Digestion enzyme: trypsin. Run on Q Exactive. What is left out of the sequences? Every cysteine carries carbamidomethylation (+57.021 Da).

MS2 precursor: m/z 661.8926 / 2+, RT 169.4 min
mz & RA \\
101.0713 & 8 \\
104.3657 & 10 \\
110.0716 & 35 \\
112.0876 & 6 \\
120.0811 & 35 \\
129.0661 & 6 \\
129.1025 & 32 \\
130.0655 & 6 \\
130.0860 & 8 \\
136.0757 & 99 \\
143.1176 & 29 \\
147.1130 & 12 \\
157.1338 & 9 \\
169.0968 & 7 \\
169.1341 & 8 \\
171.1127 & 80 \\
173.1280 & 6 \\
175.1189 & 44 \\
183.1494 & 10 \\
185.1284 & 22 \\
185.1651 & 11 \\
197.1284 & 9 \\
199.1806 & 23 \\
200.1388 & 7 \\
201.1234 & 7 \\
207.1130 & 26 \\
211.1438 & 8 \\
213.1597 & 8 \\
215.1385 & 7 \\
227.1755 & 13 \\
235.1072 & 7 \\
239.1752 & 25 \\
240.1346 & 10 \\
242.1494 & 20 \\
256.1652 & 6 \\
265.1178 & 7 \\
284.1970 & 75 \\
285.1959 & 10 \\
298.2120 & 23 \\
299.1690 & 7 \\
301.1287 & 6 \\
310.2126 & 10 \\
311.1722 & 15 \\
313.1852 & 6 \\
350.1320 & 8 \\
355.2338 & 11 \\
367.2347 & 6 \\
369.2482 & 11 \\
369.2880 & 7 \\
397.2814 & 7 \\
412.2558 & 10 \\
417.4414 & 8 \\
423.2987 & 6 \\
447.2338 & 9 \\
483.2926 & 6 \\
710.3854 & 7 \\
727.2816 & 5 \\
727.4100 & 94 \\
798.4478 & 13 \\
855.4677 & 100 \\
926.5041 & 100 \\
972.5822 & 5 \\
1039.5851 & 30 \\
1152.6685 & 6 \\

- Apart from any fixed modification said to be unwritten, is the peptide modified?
  The answer is no.

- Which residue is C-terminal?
  Arginine, i.e. R.

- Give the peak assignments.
  175.1189 = y1 +R, 727.4100 = y7, 798.4478 = y8 +A, 855.4677 = y9 +G, 926.5041 = y10 +A, 1039.5851 = y11 +L, 1152.6685 = y12 +L, 171.1127 = b2 +VA, 284.1970 = b3 +L, 397.2814 = b4 +L, 710.3854 = y7-NH3, 143.1176 = a2, 369.2880 = a4, 101.0713 = int AG-CO, 129.0661 = int AG, 157.1338 = int AL-CO, 169.0968 = int AP, 185.1284 = int AL, 199.1806 = int LL-CO, 227.1755 = int LL, 240.1346 = int APA, 242.1494 = int LAG, 256.1652 = int AAL, 298.2120 = int ALL, 311.1722 = int APAA, 313.1852 = int LAGA, 355.2338 = int LLAG, 369.2482 = int ALLA, 112.0876 = imm R-NH3

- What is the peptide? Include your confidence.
  VALLAGAPAAALER
ID confidence: 0.99
Other candidates: -

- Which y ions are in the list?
  y1, y7, y8, y9, y10, y11 and y12.

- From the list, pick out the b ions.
  b2, b3 and b4.